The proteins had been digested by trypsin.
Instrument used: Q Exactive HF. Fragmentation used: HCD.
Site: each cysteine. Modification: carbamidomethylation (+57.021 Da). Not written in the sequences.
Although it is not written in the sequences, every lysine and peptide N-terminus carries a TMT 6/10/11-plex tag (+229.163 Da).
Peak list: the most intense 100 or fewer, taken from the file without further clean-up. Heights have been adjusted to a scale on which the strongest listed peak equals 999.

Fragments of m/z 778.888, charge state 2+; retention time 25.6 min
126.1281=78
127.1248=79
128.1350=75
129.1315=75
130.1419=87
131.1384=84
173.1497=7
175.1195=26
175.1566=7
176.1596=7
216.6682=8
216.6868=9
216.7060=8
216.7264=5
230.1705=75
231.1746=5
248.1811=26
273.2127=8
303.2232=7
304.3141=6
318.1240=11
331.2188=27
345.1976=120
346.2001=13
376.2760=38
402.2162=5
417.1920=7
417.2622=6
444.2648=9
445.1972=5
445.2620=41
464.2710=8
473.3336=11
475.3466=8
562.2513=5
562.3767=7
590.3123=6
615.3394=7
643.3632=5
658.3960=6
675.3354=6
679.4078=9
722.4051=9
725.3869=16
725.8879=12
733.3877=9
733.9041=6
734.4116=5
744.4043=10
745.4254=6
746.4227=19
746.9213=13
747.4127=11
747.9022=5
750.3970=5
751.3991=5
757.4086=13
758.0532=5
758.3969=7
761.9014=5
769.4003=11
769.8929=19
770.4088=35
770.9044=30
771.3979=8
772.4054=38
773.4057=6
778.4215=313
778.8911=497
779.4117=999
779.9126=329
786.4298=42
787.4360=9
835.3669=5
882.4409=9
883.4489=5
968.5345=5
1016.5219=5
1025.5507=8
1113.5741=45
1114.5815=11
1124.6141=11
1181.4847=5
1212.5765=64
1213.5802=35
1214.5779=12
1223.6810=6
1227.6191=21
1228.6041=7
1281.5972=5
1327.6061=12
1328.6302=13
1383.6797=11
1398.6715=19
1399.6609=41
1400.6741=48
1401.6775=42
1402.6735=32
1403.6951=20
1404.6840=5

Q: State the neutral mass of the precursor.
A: Take the m/z, subtract 1.00728, multiply what remains by 2, and you get 1555.761 Da.

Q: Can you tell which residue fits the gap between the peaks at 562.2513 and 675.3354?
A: The gap is 113.0841, which matches leucine or isoleucine (L/I), residue mass 113.0841.

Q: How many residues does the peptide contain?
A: It contains 9 residues.

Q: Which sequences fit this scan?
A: {"N[Deamidated]GCLCCSVK": 0.99}

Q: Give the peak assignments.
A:
126.1281: reporter ion
127.1248: reporter ion
128.1350: reporter ion
129.1315: reporter ion
130.1419: reporter ion
131.1384: reporter ion
230.1705: whole tag
231.1746: whole tag isotope
345.1976: b1+
346.2001: b1+ isotope
376.2760: y1+
402.2162: b2+
475.3466: y2+
562.2513: b3+
562.3767: y3+
675.3354: b4+
722.4051: y4+
778.8911: p++
835.3669: b5+
882.4409: y5+
883.4489: y5+ isotope
1212.5765: y8+
1213.5802: y8+ isotope
1214.5779: y8+ 2nd isotope

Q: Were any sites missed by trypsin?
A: Missed sites: 0.

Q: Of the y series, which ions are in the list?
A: y1, y2, y3, y4, y5 and y8.

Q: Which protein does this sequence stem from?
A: Zinc-regulated GTPase metalloprotein activator 1 (Zng1, Q99MB4), residues 104 to 112 (other genes whose proteins hold it: 1).

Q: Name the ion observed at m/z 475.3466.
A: The peak at m/z 475.3466 is the ion y2+, which here means the last 2 residues (VK), charge 1+.